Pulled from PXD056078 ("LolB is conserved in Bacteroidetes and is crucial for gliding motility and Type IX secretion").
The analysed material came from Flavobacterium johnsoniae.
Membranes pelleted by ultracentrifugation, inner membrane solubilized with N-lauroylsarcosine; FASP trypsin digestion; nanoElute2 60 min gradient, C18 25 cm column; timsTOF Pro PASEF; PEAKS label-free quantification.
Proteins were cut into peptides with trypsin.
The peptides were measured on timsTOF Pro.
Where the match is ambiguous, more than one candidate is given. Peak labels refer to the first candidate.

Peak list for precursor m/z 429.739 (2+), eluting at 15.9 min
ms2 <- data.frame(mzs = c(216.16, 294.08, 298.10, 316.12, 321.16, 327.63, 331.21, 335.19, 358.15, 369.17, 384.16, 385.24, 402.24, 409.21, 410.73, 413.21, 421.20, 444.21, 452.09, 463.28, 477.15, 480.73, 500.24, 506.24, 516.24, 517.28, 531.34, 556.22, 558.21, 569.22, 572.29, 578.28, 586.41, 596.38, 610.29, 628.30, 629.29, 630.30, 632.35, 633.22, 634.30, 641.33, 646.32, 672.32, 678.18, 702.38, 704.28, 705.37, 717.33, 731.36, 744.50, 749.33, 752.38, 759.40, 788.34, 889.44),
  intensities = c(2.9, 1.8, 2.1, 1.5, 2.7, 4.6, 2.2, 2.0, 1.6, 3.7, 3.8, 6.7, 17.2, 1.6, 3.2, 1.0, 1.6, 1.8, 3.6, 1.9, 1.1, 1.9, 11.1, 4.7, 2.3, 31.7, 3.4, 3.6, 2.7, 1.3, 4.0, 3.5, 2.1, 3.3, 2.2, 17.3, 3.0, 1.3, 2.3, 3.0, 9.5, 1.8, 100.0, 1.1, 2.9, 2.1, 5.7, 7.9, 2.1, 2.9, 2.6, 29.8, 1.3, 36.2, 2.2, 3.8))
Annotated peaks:
y_3 +VGR: 331.21
y_4 +A: 402.24
y_5 +D: 517.28
y_6 +E: 646.32
y_7 +I: 759.40
y_5-NH3: 500.24
y_6-H2O: 628.30
y_6-NH3: 629.29
EDA-H2O internal: 298.10
EDA internal: 316.12
Hits:
  VIEDAVGR (99%)
Chemical formula: C36H63N11O13
Calculated mass: 857.4607 Da
Source protein: Aminopeptidase N (SAMN05444388_101383, A0A1M5GEV9)
Precursor neutral mass: 857.463 Da